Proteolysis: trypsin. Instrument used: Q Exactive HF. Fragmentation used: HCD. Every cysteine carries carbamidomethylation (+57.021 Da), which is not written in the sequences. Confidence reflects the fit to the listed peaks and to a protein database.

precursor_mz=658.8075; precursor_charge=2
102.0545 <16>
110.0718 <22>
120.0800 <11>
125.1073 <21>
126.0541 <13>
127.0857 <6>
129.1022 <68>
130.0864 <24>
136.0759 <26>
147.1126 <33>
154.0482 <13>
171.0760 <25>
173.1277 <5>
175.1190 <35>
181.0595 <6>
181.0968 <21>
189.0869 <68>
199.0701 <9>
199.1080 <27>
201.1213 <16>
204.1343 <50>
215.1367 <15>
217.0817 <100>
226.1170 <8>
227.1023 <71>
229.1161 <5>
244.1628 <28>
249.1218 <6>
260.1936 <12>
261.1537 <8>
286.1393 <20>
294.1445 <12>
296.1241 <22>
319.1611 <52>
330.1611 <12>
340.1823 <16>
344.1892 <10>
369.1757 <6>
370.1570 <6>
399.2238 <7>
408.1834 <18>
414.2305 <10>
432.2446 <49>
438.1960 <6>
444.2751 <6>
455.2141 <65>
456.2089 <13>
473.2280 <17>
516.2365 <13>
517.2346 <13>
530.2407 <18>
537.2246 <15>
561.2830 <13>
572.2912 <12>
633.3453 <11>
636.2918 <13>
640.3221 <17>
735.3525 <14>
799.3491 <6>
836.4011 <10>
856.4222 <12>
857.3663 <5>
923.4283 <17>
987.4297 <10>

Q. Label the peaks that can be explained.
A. 147.1126: y1, 294.1445: y2, 408.1834: y3, 537.2246: y4, 636.2918: y5, 799.3491: y6, 987.4297: y8, 217.0817: b2, 330.1611: b3, 130.0864: y1-17, 344.1892: y3-64, 473.2280: y4-64, 572.2912: y5-64, 735.3525: y6-64, 836.4011: y7-64, 923.4283: y8-64, 199.0701: b2-18, 189.0869: a2, 102.0545: Imm-E, 136.0759: Imm-Y

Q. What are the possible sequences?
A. SELSTYVENM(ox)K
Estimated confidence: 0.99
Could also be: none close

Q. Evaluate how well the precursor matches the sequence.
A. Error in ppm: +2.9 (calculated m/z 658.8056).

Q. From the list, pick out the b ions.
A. b2 and b3.

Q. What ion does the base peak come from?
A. mz=217.0817; ion=b2; description=the first 2 residues (SE), charge 1+